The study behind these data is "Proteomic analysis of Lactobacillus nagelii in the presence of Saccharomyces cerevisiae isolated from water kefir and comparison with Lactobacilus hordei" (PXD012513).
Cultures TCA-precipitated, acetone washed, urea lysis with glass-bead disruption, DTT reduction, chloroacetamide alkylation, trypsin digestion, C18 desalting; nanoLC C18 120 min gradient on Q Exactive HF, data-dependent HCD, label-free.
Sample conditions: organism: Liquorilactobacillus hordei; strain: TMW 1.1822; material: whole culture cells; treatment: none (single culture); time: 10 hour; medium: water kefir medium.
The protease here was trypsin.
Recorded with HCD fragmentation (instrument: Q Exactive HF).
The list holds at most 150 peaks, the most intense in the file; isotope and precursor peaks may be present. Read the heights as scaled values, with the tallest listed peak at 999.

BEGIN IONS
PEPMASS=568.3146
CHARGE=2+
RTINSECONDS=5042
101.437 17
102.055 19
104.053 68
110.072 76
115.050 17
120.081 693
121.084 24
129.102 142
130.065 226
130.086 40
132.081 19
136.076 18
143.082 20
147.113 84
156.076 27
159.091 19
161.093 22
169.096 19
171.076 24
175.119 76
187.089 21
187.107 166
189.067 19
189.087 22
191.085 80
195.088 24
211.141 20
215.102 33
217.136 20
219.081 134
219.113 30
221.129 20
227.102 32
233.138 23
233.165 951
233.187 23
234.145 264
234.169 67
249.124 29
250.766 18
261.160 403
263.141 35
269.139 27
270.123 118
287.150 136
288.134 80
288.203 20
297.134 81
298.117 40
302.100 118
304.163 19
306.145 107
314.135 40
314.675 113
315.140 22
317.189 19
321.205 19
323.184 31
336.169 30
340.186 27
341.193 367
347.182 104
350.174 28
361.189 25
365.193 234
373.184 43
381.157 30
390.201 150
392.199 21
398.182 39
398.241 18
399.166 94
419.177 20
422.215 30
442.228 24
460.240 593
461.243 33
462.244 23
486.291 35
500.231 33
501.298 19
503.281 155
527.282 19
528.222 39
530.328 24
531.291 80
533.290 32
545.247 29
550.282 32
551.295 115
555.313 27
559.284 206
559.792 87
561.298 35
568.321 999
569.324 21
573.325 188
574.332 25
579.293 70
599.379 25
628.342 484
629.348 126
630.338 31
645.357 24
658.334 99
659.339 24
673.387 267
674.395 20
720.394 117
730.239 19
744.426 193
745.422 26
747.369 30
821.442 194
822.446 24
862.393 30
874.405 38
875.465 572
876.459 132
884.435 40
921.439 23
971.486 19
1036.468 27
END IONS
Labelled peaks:
* 147.113 = y1
* 390.201 = y3
* 503.281 = y4
* 673.387 = y6
* 744.426 = y7
* 875.465 = y8
* 261.160 = b2
* 392.199 = b3
* 129.102 = y1-H2O
* 130.086 = y1-NH3
* 233.165 = a2
* 398.241 = int GIIN
* 102.055 = Imm-E
* 104.053 = Imm-M
* 120.081 = Imm-F
* 121.084 = Imm-F isotope
* 234.169 = a2 isotope
* 674.395 = y6 isotope
Candidate: FIMAGIINEK
Probability correct: 99%
Mods: none; Molecular formula: C52H86N12O14S; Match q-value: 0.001; Protein match: Ribosomal protein L11 methyltransferase (prmA, A0A3S6QPD0); Protein positions: 254-263; Organism: Liquorilactobacillus hordei; Observed mass: 1134.615 Da
Further peaks fit a co-eluting peptide: QWTFLPESK, 2+, precursor 568.29. Ions: y2 234.145, y4 460.240, y5 573.325, y6 720.394, y7 821.442